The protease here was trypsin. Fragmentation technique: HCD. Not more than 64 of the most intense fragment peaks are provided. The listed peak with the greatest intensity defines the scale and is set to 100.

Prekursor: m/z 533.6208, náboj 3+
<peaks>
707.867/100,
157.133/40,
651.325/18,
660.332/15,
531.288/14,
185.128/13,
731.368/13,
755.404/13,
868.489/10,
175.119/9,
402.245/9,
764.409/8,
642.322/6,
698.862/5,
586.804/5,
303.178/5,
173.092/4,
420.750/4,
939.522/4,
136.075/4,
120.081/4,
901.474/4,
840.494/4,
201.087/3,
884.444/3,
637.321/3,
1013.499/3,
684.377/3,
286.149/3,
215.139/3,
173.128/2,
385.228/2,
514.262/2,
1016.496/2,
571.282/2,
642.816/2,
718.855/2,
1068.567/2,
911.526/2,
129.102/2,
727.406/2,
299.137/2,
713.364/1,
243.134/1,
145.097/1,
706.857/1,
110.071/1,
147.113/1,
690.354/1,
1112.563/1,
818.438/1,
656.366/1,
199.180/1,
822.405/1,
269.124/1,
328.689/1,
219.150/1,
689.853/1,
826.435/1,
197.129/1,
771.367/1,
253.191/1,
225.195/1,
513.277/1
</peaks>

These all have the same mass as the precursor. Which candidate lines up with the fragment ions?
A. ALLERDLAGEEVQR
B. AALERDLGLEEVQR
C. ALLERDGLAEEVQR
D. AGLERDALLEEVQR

C, namely ALLERDGLAEEVQR. The matched b and y ions number 14 for A, 9 for B, 17 for C and 11 for D.

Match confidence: confident
Ions assigned: y1 at 175.12, y2 at 303.18, y3 at 402.25, y4 at 531.29, y5 at 660.33, y6 at 731.37, y8 at 901.47, y9 at 1016.50, y10^2 at 586.80, y11^2 at 651.33, y12^2 at 707.87, y13^2 at 764.41, b2 at 185.13, b7 at 755.40, b8 at 868.49, b9 at 939.52, b10 at 1068.57, y2-17 at 286.15, y4-18 at 513.28, y4-17 at 514.26, y5-18 at 642.32, y7-18 at 826.44, y8-17 at 884.44, y11-17^2 at 642.82, y12-18^2 at 698.86, a2 at 157.13, a7 at 727.41, a8 at 840.49, a9 at 911.53, internal AE-28 at 173.09, internal AE at 201.09, internal LE-28 at 215.14, internal LE at 243.13